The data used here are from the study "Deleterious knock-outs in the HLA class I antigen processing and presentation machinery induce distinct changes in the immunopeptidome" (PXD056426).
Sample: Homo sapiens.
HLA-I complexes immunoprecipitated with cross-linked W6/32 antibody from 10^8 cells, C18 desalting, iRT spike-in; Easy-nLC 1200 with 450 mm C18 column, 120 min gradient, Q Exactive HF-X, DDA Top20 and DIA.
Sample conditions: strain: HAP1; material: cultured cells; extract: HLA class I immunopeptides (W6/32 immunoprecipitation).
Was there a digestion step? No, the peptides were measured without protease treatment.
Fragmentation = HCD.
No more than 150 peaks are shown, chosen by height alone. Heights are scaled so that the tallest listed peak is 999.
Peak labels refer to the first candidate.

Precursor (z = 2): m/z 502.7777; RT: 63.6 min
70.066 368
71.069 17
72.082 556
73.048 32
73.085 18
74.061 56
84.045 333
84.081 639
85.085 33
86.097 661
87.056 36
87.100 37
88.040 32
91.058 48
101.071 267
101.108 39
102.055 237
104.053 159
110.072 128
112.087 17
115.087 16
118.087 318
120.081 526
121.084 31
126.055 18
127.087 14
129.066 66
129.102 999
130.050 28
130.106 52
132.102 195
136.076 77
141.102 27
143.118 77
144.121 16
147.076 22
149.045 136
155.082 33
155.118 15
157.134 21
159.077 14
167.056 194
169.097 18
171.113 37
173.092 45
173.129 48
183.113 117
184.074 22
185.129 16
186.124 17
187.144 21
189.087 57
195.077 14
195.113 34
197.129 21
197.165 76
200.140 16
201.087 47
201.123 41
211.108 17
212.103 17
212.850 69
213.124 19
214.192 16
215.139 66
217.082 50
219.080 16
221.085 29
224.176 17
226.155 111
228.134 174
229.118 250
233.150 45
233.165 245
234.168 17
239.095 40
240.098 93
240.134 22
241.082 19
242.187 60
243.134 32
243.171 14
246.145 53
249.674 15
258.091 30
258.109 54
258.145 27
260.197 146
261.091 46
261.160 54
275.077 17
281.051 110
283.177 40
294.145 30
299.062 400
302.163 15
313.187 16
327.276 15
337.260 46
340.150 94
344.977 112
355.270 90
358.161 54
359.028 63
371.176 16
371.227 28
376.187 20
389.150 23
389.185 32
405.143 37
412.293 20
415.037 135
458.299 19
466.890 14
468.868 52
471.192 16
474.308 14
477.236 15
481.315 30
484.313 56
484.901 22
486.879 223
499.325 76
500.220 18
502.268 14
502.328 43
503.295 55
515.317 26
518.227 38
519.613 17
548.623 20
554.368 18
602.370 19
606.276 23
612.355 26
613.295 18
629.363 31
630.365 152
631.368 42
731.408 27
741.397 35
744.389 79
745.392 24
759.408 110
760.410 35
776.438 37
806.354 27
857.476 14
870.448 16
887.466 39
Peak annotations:
- 72.08: V immonium
- 73.09: V immonium 13C
- 84.05: E-H2O immonium
- 84.08: K-NH3 immonium
- 85.09: K-NH3 immonium 13C
- 86.10: L/I immonium
- 87.10: L/I immonium 13C
- 101.07: Q immonium
- 101.11: a1
- 102.06: E immonium
- 104.05: M immonium
- 118.09: y1
- 214.19: a2
- 224.18: b2-H2O
- 228.13: y2-H2O
- 229.12: y2-NH3
- 240.13: int(LGS-H2O)
- 242.19: b2
- 246.15: y2
- 258.15: int(LGS)
- 327.28: a3
- 337.26: b3-H2O
- 355.27: b3
- 358.16: y3-NH3
- 371.23: int(LLGS)
- 389.15: int(MEQ)
- 389.19: int(LGSM)
- 405.14: int(GSME)
- 412.29: b4
- 481.32: b5-H2O
- 499.33: b5
- 602.37: a6
- 612.36: b6-H2O
- 630.37: b6
- 631.37: b6 13C
- 731.41: a7
- 741.40: b7-H2O
- 759.41: b7
- 760.41: b7 13C
- 870.45: b8-NH3
- 887.47: b8
ID: KLLGSMEQV (prob. 0.99)
Modified residues: none
Molecular formula: C43H77N11O14S
Explained intensity: 40%
Backbone bonds with an ion: 7 of 8
Species: Homo sapiens